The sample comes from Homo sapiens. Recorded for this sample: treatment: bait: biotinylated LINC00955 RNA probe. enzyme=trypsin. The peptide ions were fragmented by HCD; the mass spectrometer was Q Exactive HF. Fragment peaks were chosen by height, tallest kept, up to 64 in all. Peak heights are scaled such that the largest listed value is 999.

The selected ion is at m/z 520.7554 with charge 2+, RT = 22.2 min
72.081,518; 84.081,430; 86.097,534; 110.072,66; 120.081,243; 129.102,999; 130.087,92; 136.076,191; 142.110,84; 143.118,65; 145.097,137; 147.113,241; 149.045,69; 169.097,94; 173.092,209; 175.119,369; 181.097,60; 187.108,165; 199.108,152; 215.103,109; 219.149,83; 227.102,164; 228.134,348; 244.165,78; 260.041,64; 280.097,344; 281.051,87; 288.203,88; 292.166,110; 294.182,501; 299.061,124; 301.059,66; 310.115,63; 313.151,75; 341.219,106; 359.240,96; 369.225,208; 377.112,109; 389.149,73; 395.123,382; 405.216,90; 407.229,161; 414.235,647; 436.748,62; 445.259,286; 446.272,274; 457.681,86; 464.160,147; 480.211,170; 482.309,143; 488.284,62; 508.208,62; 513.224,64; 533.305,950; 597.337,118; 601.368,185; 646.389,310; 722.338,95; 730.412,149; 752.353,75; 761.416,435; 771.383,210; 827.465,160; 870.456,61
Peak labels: 533.305 (y5), 86.097 (Imm-L/I), 761.416 (y7), 84.081 (Imm-K-NH3), 395.123 (b3), 175.119 (y1), 280.097 (b2), 646.389 (y6), 445.259 (y8^2), 446.272 (y4), 480.211 (a4), 377.112 (b3-H2O), 359.240 (y3), 288.203 (y2), 508.208 (b4), 436.748 (y8-NH3^2)
Proposed peptides:
#1 C(triox)KDISSALR - fairly high
PTMs: trioxidation on C1
Elemental formula: C40H73N13O17S
Calculated monoisotopic mass: 1039.4968 Da
Precursor mass error: -0.5 ppm
Cleavages seen: 8 of 8
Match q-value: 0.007
From protein: Ribonuclease inhibitor (RNH1, P13489)
Residues: 45-53